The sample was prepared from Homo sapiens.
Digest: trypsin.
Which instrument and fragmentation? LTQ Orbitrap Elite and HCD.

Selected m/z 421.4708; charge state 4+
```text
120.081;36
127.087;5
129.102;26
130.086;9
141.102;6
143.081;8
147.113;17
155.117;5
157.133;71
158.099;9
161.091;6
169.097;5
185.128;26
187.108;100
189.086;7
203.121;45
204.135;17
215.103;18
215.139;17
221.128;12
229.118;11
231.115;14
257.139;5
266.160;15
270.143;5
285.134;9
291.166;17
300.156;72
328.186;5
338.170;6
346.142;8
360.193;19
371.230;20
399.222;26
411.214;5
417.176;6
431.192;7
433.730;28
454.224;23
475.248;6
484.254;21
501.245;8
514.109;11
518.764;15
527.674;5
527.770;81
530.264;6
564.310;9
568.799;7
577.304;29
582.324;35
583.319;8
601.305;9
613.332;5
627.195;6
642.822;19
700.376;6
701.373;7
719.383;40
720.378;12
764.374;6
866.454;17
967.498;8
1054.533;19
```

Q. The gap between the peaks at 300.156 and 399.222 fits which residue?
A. It works out to 99.066, which fits valine (V) (residue mass 99.068).

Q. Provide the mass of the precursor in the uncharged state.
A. Neutral mass: 1681.854 Da; formula: (m/z − 1.00728) × 4.

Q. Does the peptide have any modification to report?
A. No modification to report.

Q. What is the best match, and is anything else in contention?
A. ALDVMVSTFHKYSGK
Estimated confidence: 99%
Close rivals: none

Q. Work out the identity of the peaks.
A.
120.081 → imm F
129.102 → y1-H2O
130.086 → y1-NH3
147.113 → y1
157.133 → a2
161.091 → int. ST-CO
185.128 → b2
187.108 → y2-NH3
189.086 → int. ST
203.121 → int. VM-CO
204.135 → y2
215.103 → int. DV
229.118 → int. LD
231.115 → int. VM
257.139 → int. FH-CO
266.160 → int. HK
285.134 → int. FH
291.166 → y3
300.156 → b3
328.186 → int. LDV
346.142 → int. DVM
360.193 → y6++
371.230 → a4
399.222 → b4
433.730 → y7++
475.248 → y8-H2O++
484.254 → y8++
518.764 → y9-H2O++
527.770 → y9++
530.264 → b5
564.310 → y5-H2O
577.304 → y10++
582.324 → y5
642.822 → y11++
701.373 → y6-H2O
719.383 → y6
866.454 → y7
967.498 → y8
1054.533 → y9